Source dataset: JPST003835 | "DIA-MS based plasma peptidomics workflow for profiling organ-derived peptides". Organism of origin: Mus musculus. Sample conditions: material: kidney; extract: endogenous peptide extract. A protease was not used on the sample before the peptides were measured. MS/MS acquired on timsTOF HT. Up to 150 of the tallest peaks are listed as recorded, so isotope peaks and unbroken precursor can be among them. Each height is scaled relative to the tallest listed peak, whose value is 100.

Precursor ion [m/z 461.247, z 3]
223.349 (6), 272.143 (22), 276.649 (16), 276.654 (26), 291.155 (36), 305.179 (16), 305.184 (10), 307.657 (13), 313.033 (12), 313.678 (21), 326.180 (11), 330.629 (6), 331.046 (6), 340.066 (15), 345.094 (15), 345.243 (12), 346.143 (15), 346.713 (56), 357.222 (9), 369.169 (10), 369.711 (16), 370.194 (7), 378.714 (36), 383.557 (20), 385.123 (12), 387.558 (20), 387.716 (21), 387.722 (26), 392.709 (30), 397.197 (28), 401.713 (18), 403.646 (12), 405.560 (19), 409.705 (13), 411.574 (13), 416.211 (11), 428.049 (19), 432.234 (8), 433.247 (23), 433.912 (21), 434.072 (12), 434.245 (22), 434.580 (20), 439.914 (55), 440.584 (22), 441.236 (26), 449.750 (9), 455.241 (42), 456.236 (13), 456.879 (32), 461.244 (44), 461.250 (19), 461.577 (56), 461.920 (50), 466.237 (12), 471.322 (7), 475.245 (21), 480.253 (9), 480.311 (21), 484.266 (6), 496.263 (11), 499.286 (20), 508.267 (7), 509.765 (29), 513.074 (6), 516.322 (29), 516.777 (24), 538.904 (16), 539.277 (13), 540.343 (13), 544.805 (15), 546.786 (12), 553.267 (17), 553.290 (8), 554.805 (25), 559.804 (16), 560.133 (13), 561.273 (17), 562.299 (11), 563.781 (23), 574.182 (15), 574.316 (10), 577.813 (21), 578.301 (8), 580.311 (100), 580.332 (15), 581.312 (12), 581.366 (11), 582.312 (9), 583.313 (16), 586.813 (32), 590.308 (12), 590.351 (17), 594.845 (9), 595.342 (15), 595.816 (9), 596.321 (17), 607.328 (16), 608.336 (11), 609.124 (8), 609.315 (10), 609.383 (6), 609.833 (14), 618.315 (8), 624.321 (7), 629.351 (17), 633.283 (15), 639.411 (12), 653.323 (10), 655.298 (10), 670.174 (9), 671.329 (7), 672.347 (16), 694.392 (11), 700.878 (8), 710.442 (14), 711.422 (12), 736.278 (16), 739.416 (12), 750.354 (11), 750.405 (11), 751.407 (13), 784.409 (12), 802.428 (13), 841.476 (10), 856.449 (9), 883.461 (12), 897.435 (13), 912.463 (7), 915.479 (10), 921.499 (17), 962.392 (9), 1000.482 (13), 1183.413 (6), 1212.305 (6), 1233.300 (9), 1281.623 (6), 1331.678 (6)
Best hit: EM[+15.9949]RKAGIFQSAK (0.90)
Theoretical neutral mass: 1380.7184 Da; Share of listed intensity explained: 26%; Cleavages seen: 6 of 11; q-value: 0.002; Protein: Cytochrome c oxidase subunit 6C (Cox6c, Q9CPQ1); Organism: Mus musculus
Peak identities: 272.143: b4-18(2+), 305.184: y3, 307.657: b5-18(2+), 392.709: b7-18(2+), 401.713: b7(2+), 416.211: y4-17, 432.234: int M[+15.9949]RK, 433.247: y4, 439.914: prec-64(3+), 455.241: prec-18(3+), 461.244: prec(3+), 461.577: prec(3+) 13C, 466.237: b8-18(2+), 475.245: b8(2+), 539.277: b9(2+), 544.805: y10-17(2+), 561.273: b4, 562.299: y5-18, 580.311: y5, 581.312: y5 13C, 582.312: y5 13C2, 609.315: b11-18(2+), 618.315: b11(2+), 671.329: b6-18, 750.405: y7, 784.409: b7-18, 802.428: b7